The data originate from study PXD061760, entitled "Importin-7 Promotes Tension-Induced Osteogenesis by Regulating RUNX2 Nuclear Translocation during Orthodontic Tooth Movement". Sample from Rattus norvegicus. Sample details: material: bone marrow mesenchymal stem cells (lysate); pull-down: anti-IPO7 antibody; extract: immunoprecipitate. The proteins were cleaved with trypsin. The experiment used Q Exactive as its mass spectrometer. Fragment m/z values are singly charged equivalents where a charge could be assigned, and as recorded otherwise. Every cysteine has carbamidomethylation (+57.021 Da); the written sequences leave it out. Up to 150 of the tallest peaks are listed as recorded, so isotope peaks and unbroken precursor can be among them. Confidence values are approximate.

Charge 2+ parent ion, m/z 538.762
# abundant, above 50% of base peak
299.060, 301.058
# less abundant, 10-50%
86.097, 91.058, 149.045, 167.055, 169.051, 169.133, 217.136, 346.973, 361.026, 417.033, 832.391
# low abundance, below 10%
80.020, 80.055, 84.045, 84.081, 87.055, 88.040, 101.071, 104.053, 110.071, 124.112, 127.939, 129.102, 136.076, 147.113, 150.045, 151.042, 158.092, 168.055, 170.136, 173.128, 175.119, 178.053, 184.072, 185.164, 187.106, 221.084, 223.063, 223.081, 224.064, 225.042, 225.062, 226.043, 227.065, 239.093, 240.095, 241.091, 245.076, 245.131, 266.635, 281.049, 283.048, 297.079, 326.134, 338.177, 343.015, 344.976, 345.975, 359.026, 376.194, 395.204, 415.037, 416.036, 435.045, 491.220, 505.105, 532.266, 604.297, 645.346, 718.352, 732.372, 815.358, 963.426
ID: LMNNLDSNR (very likely, 90%)
Modifications: none
Molecular formula: C42H73N15O16S
Explained intensity: 15%
Backbone bonds with an ion: 7 of 8
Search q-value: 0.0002
Protein's organism: Rattus norvegicus
Observed mass: 1075.509 Da
What each peak is: 175.12 = y1 | 376.19 = y3 | 491.22 = y4 | 604.30 = y5 | 718.35 = y6 | 832.39 = y7 | 963.43 = y8 | 245.13 = b2 | 158.09 = y1-NH3 | 815.36 = y7-NH3 | 217.14 = a2 | 86.10 = L/I immonium | 87.06 = N immonium | 88.04 = D immonium | 104.05 = M immonium